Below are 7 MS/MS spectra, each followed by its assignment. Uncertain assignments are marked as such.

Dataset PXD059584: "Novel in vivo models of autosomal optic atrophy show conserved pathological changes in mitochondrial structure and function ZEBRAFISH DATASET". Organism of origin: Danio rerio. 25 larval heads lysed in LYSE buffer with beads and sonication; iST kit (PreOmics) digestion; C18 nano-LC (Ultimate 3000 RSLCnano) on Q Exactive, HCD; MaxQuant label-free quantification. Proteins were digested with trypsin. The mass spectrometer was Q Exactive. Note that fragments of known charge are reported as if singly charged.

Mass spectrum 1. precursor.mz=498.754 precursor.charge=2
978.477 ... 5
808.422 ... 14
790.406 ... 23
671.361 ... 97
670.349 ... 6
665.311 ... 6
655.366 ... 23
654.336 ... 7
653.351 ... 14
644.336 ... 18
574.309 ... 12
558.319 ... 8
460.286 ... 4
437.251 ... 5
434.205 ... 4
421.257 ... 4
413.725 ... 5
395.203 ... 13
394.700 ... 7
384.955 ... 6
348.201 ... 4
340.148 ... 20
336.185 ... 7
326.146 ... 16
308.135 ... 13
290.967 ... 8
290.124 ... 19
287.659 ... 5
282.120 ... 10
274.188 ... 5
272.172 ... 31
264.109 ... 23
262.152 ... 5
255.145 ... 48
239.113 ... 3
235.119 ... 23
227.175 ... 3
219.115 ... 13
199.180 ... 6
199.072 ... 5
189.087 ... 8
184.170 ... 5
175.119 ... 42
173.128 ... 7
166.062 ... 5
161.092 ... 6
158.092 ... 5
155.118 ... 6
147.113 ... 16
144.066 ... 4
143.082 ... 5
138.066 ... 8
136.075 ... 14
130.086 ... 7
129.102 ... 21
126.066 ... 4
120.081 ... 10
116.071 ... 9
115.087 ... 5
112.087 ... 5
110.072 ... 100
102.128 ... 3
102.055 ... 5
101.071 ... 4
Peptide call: STHPH(+15.99)FVR, tentative, 60%; else STHP(+15.99)HFVR, doubtful, 15%
Peak annotations, assuming the first:
978.477 ... 5 = unassigned
808.422 ... 14 = y6
790.406 ... 23 = unassigned
671.361 ... 97 = y5
670.349 ... 6 = unassigned
665.311 ... 6 = unassigned
655.366 ... 23 = unassigned
654.336 ... 7 = y5-NH3
653.351 ... 14 = unassigned
644.336 ... 18 = unassigned
574.309 ... 12 = y4
558.319 ... 8 = unassigned
460.286 ... 4 = unassigned
437.251 ... 5 = unassigned
434.205 ... 4 = unassigned
421.257 ... 4 = y3
413.725 ... 5 = unassigned
395.203 ... 13 = unassigned
394.700 ... 7 = unassigned
384.955 ... 6 = unassigned
348.201 ... 4 = unassigned
340.148 ... 20 = unassigned
336.185 ... 7 = y5 2+
326.146 ... 16 = b3
308.135 ... 13 = b3-H2O
290.967 ... 8 = unassigned
290.124 ... 19 = unassigned
287.659 ... 5 = y4 2+
282.120 ... 10 = unassigned
274.188 ... 5 = y2
272.172 ... 31 = unassigned
264.109 ... 23 = unassigned
262.152 ... 5 = unassigned
255.145 ... 48 = unassigned
239.113 ... 3 = int. TH
235.119 ... 23 = int. HP
227.175 ... 3 = unassigned
219.115 ... 13 = unassigned
199.180 ... 6 = unassigned
199.072 ... 5 = unassigned
189.087 ... 8 = b2
184.170 ... 5 = unassigned
175.119 ... 42 = y1
173.128 ... 7 = unassigned
166.062 ... 5 = unassigned
161.092 ... 6 = a2
158.092 ... 5 = y1-NH3
155.118 ... 6 = unassigned
147.113 ... 16 = unassigned
144.066 ... 4 = unassigned
143.082 ... 5 = unassigned
138.066 ... 8 = unassigned
136.075 ... 14 = unassigned
130.086 ... 7 = unassigned
129.102 ... 21 = unassigned
126.066 ... 4 = unassigned
120.081 ... 10 = imm F
116.071 ... 9 = unassigned
115.087 ... 5 = unassigned
112.087 ... 5 = imm R-NH3
110.072 ... 100 = imm H
102.128 ... 3 = unassigned
102.055 ... 5 = unassigned
101.071 ... 4 = unassigned

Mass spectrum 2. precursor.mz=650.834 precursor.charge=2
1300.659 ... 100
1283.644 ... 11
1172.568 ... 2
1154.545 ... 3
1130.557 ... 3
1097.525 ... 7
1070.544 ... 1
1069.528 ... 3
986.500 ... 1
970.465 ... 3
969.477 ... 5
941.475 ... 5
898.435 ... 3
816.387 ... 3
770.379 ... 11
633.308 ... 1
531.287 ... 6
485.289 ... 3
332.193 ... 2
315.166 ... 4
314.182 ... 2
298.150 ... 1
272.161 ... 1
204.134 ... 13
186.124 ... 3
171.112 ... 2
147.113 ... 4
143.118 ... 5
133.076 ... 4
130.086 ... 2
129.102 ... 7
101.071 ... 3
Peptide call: GLTGRP(+15.99)GDAGAQGK, leaning, 70%
Peak annotations:
1300.659 ... 100 = prec
1283.644 ... 11 = unassigned
1172.568 ... 2 = unassigned
1154.545 ... 3 = b13
1130.557 ... 3 = y12
1097.525 ... 7 = b12
1070.544 ... 1 = unassigned
1069.528 ... 3 = unassigned
986.500 ... 1 = unassigned
970.465 ... 3 = unassigned
969.477 ... 5 = b11
941.475 ... 5 = a11
898.435 ... 3 = b10
816.387 ... 3 = y9
770.379 ... 11 = b8
633.308 ... 1 = unassigned
531.287 ... 6 = y6
485.289 ... 3 = b5
332.193 ... 2 = y3
315.166 ... 4 = y3-NH3
314.182 ... 2 = y3-H2O
298.150 ... 1 = unassigned
272.161 ... 1 = b3
204.134 ... 13 = y2
186.124 ... 3 = y2-H2O
171.112 ... 2 = b2
147.113 ... 4 = y1
143.118 ... 5 = a2
133.076 ... 4 = unassigned
130.086 ... 2 = y1-NH3
129.102 ... 7 = y1-H2O
101.071 ... 3 = imm Q

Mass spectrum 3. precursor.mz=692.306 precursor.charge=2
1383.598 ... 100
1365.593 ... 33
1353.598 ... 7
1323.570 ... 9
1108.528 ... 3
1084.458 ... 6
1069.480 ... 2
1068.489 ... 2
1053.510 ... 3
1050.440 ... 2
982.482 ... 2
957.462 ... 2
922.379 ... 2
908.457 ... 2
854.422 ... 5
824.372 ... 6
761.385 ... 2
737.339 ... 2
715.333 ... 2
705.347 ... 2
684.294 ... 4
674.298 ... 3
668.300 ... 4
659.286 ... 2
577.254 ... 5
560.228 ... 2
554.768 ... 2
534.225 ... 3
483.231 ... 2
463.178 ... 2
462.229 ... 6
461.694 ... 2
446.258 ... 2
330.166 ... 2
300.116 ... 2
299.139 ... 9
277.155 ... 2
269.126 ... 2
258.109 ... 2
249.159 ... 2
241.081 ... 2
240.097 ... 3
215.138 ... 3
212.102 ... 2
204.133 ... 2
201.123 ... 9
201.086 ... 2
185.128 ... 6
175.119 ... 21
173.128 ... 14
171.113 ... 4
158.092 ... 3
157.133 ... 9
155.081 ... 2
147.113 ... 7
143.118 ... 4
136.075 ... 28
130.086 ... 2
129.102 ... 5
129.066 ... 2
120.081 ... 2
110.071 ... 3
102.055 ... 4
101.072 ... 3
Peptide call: VAEQELVDASER + a calcium ion in place of two protons (+37.947 Da) (site open), tentative, 40%
Peak annotations:
1383.598 ... 100 = prec
1365.593 ... 33 = unassigned
1353.598 ... 7 = unassigned
1323.570 ... 9 = unassigned
1108.528 ... 3 = unassigned
1084.458 ... 6 = y9
1069.480 ... 2 = unassigned
1068.489 ... 2 = unassigned
1053.510 ... 3 = unassigned
1050.440 ... 2 = unassigned
982.482 ... 2 = unassigned
957.462 ... 2 = unassigned
922.379 ... 2 = b8
908.457 ... 2 = unassigned
854.422 ... 5 = unassigned
824.372 ... 6 = unassigned
761.385 ... 2 = unassigned
737.339 ... 2 = unassigned
715.333 ... 2 = unassigned
705.347 ... 2 = unassigned
684.294 ... 4 = unassigned
674.298 ... 3 = unassigned
668.300 ... 4 = unassigned
659.286 ... 2 = unassigned
577.254 ... 5 = y5
560.228 ... 2 = y5-NH3
554.768 ... 2 = unassigned
534.225 ... 3 = unassigned
483.231 ... 2 = unassigned
463.178 ... 2 = unassigned
462.229 ... 6 = y4
461.694 ... 2 = unassigned
446.258 ... 2 = unassigned
330.166 ... 2 = unassigned
300.116 ... 2 = unassigned
299.139 ... 9 = unassigned
277.155 ... 2 = unassigned
269.126 ... 2 = unassigned
258.109 ... 2 = unassigned
249.159 ... 2 = unassigned
241.081 ... 2 = unassigned
240.097 ... 3 = unassigned
215.138 ... 3 = unassigned
212.102 ... 2 = unassigned
204.133 ... 2 = unassigned
201.123 ... 9 = unassigned
201.086 ... 2 = unassigned
185.128 ... 6 = unassigned
175.119 ... 21 = y1
173.128 ... 14 = unassigned
171.113 ... 4 = b2
158.092 ... 3 = y1-NH3
157.133 ... 9 = unassigned
155.081 ... 2 = unassigned
147.113 ... 7 = unassigned
143.118 ... 4 = a2
136.075 ... 28 = unassigned
130.086 ... 2 = unassigned
129.102 ... 5 = unassigned
129.066 ... 2 = unassigned
120.081 ... 2 = unassigned
110.071 ... 3 = unassigned
102.055 ... 4 = imm E
101.072 ... 3 = imm Q

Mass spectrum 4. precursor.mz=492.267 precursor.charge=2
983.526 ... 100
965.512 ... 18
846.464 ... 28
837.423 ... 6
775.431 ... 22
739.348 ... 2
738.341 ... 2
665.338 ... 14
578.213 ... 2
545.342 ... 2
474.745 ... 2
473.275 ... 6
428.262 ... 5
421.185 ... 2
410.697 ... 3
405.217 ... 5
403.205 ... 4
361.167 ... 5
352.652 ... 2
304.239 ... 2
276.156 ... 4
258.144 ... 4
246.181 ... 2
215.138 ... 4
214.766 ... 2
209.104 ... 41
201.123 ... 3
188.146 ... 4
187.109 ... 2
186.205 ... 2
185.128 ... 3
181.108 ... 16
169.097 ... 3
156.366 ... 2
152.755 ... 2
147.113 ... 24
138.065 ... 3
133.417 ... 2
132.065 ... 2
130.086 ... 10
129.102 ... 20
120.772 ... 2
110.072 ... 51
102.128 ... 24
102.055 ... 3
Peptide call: HATENK(+57.02)VK, leaning, 70%
Peak annotations:
983.526 ... 100 = prec
965.512 ... 18 = unassigned
846.464 ... 28 = y7
837.423 ... 6 = b7
775.431 ... 22 = y6
739.348 ... 2 = unassigned
738.341 ... 2 = b6
665.338 ... 14 = unassigned
578.213 ... 2 = unassigned
545.342 ... 2 = y4
474.745 ... 2 = unassigned
473.275 ... 6 = unassigned
428.262 ... 5 = unassigned
421.185 ... 2 = b4-H2O
410.697 ... 3 = b7-NH3 2+
405.217 ... 5 = unassigned
403.205 ... 4 = unassigned
361.167 ... 5 = b6-NH3 2+
352.652 ... 2 = unassigned
304.239 ... 2 = unassigned
276.156 ... 4 = unassigned
258.144 ... 4 = unassigned
246.181 ... 2 = y2
215.138 ... 4 = unassigned
214.766 ... 2 = unassigned
209.104 ... 41 = b2
201.123 ... 3 = unassigned
188.146 ... 4 = unassigned
187.109 ... 2 = unassigned
186.205 ... 2 = unassigned
185.128 ... 3 = unassigned
181.108 ... 16 = a2
169.097 ... 3 = unassigned
156.366 ... 2 = unassigned
152.755 ... 2 = unassigned
147.113 ... 24 = y1
138.065 ... 3 = unassigned
133.417 ... 2 = unassigned
132.065 ... 2 = unassigned
130.086 ... 10 = y1-NH3
129.102 ... 20 = y1-H2O
120.772 ... 2 = unassigned
110.072 ... 51 = imm H
102.128 ... 24 = unassigned
102.055 ... 3 = imm E

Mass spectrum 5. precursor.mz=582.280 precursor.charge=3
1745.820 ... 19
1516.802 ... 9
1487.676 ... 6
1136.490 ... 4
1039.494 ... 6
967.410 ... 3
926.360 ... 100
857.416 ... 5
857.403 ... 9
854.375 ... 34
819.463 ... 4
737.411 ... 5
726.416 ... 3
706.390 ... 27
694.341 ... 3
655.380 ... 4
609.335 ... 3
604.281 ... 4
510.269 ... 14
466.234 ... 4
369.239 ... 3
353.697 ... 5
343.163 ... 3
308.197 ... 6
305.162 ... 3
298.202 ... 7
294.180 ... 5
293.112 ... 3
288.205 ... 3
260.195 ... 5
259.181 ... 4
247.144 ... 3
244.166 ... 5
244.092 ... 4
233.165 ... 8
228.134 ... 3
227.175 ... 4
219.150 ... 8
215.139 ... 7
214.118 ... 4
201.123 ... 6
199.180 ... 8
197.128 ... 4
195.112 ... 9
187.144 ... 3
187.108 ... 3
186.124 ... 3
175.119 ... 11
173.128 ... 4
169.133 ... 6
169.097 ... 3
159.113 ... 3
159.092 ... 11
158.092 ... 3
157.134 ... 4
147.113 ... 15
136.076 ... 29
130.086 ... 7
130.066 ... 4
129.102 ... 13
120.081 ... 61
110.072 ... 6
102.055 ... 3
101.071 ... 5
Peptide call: VFYYTVDLPVSTFR + a calcium ion in place of two protons (+37.947 Da) (site open), tentative, 40%
Peak annotations:
1745.820 ... 19 = unassigned
1516.802 ... 9 = unassigned
1487.676 ... 6 = unassigned
1136.490 ... 4 = b9
1039.494 ... 6 = unassigned
967.410 ... 3 = unassigned
926.360 ... 100 = b7
857.416 ... 5 = unassigned
857.403 ... 9 = unassigned
854.375 ... 34 = unassigned
819.463 ... 4 = unassigned
737.411 ... 5 = unassigned
726.416 ... 3 = unassigned
706.390 ... 27 = y6
694.341 ... 3 = unassigned
655.380 ... 4 = unassigned
609.335 ... 3 = y5
604.281 ... 4 = unassigned
510.269 ... 14 = y4
466.234 ... 4 = unassigned
369.239 ... 3 = unassigned
353.697 ... 5 = y6 2+
343.163 ... 3 = unassigned
308.197 ... 6 = unassigned
305.162 ... 3 = y2-NH3
298.202 ... 7 = unassigned
294.180 ... 5 = unassigned
293.112 ... 3 = unassigned
288.205 ... 3 = unassigned
260.195 ... 5 = unassigned
259.181 ... 4 = unassigned
247.144 ... 3 = b2
244.166 ... 5 = unassigned
244.092 ... 4 = unassigned
233.165 ... 8 = unassigned
228.134 ... 3 = unassigned
227.175 ... 4 = unassigned
219.150 ... 8 = a2
215.139 ... 7 = unassigned
214.118 ... 4 = unassigned
201.123 ... 6 = int. TV
199.180 ... 8 = unassigned
197.128 ... 4 = int. PV
195.112 ... 9 = unassigned
187.144 ... 3 = unassigned
187.108 ... 3 = int. VS
186.124 ... 3 = unassigned
175.119 ... 11 = y1
173.128 ... 4 = int. TV-CO
169.133 ... 6 = int. PV-CO
169.097 ... 3 = int. VS-H2O
159.113 ... 3 = int. VS-CO
159.092 ... 11 = unassigned
158.092 ... 3 = y1-NH3
157.134 ... 4 = unassigned
147.113 ... 15 = unassigned
136.076 ... 29 = imm Y
130.086 ... 7 = unassigned
130.066 ... 4 = unassigned
129.102 ... 13 = unassigned
120.081 ... 61 = imm F
110.072 ... 6 = unassigned
102.055 ... 3 = unassigned
101.071 ... 5 = unassigned

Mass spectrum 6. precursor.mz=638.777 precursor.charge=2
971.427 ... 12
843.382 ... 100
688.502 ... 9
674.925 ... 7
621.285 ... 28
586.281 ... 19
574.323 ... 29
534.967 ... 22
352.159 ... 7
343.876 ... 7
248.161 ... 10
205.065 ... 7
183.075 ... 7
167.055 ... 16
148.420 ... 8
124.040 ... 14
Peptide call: GM(+15.99)TGAP(+15.99)GSP(+15.99)GPDGK, doubtful, 35%
Peak annotations:
971.427 ... 12 = y11
843.382 ... 100 = y9
688.502 ... 9 = unassigned
674.925 ... 7 = unassigned
621.285 ... 28 = unassigned
586.281 ... 19 = y6
574.323 ... 29 = unassigned
534.967 ... 22 = unassigned
352.159 ... 7 = unassigned
343.876 ... 7 = unassigned
248.161 ... 10 = unassigned
205.065 ... 7 = b2
183.075 ... 7 = unassigned
167.055 ... 16 = unassigned
148.420 ... 8 = unassigned
124.040 ... 14 = unassigned

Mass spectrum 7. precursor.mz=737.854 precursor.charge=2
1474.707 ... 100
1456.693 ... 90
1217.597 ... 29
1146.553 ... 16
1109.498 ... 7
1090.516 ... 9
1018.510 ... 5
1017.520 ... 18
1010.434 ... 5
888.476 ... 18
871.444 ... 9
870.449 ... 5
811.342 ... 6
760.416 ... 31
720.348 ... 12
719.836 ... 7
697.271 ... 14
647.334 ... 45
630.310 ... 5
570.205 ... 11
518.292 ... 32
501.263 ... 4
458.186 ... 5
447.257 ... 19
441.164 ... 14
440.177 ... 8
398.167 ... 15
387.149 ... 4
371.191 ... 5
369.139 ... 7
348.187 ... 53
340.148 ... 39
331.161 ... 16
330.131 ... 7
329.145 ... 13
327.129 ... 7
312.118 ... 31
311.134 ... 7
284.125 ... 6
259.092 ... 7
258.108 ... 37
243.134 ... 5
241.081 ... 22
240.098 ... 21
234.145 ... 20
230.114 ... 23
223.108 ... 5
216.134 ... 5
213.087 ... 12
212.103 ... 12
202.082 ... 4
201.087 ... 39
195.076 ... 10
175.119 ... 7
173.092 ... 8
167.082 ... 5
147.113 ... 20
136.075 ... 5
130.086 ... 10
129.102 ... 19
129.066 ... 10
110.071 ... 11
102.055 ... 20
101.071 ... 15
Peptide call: QEAEEQIEAVNSK, confident, 99%
Peak annotations:
1474.707 ... 100 = prec
1456.693 ... 90 = unassigned
1217.597 ... 29 = y11
1146.553 ... 16 = y10
1109.498 ... 7 = unassigned
1090.516 ... 9 = unassigned
1018.510 ... 5 = unassigned
1017.520 ... 18 = y9
1010.434 ... 5 = b9-H2O
888.476 ... 18 = y8
871.444 ... 9 = y8-NH3
870.449 ... 5 = unassigned
811.342 ... 6 = b7-NH3
760.416 ... 31 = y7
720.348 ... 12 = unassigned
719.836 ... 7 = unassigned
697.271 ... 14 = b6-H2O
647.334 ... 45 = y6
630.310 ... 5 = y6-NH3
570.205 ... 11 = b5-NH3
518.292 ... 32 = y5
501.263 ... 4 = y5-NH3
458.186 ... 5 = b4
447.257 ... 19 = y4
441.164 ... 14 = b4-NH3
440.177 ... 8 = b4-H2O
398.167 ... 15 = unassigned
387.149 ... 4 = int. EEQ
371.191 ... 5 = int. EQI
369.139 ... 7 = int. EEQ-H2O
348.187 ... 53 = y3
340.148 ... 39 = unassigned
331.161 ... 16 = y3-NH3
330.131 ... 7 = int. EAE
329.145 ... 13 = b3
327.129 ... 7 = unassigned
312.118 ... 31 = b3-NH3
311.134 ... 7 = b3-H2O
284.125 ... 6 = unassigned
259.092 ... 7 = int. EE
258.108 ... 37 = b2
243.134 ... 5 = int. IE
241.081 ... 22 = b2-NH3
240.098 ... 21 = b2-H2O
234.145 ... 20 = y2
230.114 ... 23 = a2
223.108 ... 5 = unassigned
216.134 ... 5 = y2-H2O
213.087 ... 12 = unassigned
212.103 ... 12 = unassigned
202.082 ... 4 = int. NS
201.087 ... 39 = int. EA
195.076 ... 10 = unassigned
175.119 ... 7 = unassigned
173.092 ... 8 = int. EA-CO
167.082 ... 5 = unassigned
147.113 ... 20 = y1
136.075 ... 5 = unassigned
130.086 ... 10 = y1-NH3
129.102 ... 19 = y1-H2O
129.066 ... 10 = unassigned
110.071 ... 11 = unassigned
102.055 ... 20 = imm E
101.071 ... 15 = a1